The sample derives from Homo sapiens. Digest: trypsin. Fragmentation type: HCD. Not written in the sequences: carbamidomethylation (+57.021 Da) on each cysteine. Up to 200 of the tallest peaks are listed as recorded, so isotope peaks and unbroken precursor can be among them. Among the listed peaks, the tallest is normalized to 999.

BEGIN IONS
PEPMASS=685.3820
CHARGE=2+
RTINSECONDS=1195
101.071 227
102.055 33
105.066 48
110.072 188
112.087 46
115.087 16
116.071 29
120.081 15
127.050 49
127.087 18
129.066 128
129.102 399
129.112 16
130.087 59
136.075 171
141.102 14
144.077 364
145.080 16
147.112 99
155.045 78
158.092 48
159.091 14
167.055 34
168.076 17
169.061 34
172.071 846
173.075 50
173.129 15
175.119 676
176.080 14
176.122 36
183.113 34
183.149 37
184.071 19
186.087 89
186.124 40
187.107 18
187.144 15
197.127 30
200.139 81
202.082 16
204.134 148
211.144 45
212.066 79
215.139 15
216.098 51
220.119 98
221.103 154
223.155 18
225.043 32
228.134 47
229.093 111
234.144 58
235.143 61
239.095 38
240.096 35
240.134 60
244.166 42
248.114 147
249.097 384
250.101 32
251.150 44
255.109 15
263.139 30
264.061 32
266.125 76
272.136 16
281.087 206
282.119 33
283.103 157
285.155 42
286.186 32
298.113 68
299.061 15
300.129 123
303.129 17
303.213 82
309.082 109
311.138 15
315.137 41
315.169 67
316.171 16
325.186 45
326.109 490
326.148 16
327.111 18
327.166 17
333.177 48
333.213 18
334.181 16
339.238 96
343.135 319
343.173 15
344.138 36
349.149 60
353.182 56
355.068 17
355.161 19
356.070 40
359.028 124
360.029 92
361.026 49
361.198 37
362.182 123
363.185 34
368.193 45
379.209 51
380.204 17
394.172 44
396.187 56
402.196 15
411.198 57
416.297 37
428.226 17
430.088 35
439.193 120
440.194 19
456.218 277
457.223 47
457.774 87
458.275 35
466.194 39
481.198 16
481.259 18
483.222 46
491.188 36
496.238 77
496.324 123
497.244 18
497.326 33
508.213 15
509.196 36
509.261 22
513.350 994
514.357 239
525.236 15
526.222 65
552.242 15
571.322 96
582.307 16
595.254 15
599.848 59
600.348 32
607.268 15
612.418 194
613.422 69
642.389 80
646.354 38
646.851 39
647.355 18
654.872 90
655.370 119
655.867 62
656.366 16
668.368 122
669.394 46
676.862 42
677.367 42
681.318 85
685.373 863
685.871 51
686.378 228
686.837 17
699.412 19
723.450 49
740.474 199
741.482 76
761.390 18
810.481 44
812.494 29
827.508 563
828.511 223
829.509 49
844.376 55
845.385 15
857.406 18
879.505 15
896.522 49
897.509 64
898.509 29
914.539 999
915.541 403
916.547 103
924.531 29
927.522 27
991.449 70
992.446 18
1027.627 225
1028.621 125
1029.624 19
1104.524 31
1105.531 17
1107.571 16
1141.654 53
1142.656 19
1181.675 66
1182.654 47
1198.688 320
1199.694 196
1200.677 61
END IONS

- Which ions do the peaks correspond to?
  101.071 = immonium Q; 112.087 = immonium R-NH3; 129.112 = immonium R; 144.077 = a1; 145.080 = a1 M+1; 158.092 = y1-NH3; 172.071 = b1; 173.075 = b1 M+1; 175.119 = y1; 176.122 = y1 M+1; 183.149 = int(PL-CO); 197.127 = int(VP); 200.139 = int(NL-CO); 211.144 = int(PL); 212.066 = b2-NH3; 216.098 = int(SQ); 228.134 = int(NL); 229.093 = b2; 285.155 = int(GNL); 286.186 = y2-NH3; 303.129 = int(SSQ); 303.213 = y2; 315.137 = a3; 325.186 = int(QVP); 326.109 = b3-NH3; 327.111 = b3-NH3 M+1; 339.238 = int(PLK); 343.135 = b3; 344.138 = b3 M+1; 402.196 = int(NLSS); 416.297 = y3; 428.226 = a4; 439.193 = b4-NH3; 440.194 = b4-NH3 M+1; 456.218 = b4; 457.223 = b4 M+1; 457.774 = y8^2; 458.275 = y8^2 M+1; 496.324 = y4-NH3; 497.326 = y4-NH3 M+1; 513.350 = y4; 514.357 = y4 M+1; 525.236 = b5-H2O; 526.222 = b5-NH3; 599.848 = y11^2; 600.348 = y11^2 M+1; 612.418 = y5; 613.422 = y5 M+1; 676.862 = parent-NH3^2; 677.367 = parent-NH3^2 M+1; 723.450 = y6-NH3; 740.474 = y6; 741.482 = y6 M+1; 810.481 = y7-NH3; 827.508 = y7; 828.511 = y7 M+1; 829.509 = y7 M+2; 857.406 = b8; 896.522 = y8-H2O; 897.509 = y8-NH3; 898.509 = y8-NH3 M+1; 914.539 = y8; 915.541 = y8 M+1; 916.547 = y8 M+2; 1027.627 = y9; 1028.621 = y9 M+1; 1029.624 = y9 M+2; 1198.688 = y11; 1199.694 = y11 M+1

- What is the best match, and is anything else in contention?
  1) (+43.01)-QGNLSSQVPLKR	firm

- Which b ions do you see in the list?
  b1, b2, b3, b4 and b8.

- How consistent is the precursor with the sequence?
  Theoretical m/z = 685.3810, thus error = +1.5 ppm.